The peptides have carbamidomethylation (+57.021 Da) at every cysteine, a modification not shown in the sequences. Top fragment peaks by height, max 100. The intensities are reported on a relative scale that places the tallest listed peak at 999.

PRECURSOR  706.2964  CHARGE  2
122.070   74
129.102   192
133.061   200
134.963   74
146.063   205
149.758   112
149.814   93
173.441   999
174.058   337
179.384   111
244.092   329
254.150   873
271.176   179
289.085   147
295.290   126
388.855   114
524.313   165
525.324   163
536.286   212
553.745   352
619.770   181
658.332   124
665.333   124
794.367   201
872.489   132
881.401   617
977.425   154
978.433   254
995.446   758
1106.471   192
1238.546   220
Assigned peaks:
y4	536.29
y5	665.33
y6	794.37
y7	881.40
y8	995.45
y10++	619.77
b1	174.06
b2	289.09
y1-H2O	129.10
y8-H2O	977.43
y9-NH3	1106.47
y9-NH3++	553.75
a1	146.06
int DQ	244.09
Candidate: [Acetyl]-MDQNSEECTKK
Posterior probability: 99%
Other possibilities: none in contention
Chemical formula: C54H90N16O24S2 | Calculated mass: 1410.5755 Da | Precursor mass error: +1.9 ppm | Share of listed intensity explained: 50% | Bonds covered: 7 of 10 | Order not fixed by the main ion series: C8-K11

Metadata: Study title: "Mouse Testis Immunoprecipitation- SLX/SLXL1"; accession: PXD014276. Sample: Mus musculus. Recorded for this sample: material: testis lysate; treatment: SLX/SLXL1 antibody immunoprecipitation. Enzyme: trypsin. How were the ions fragmented? By HCD.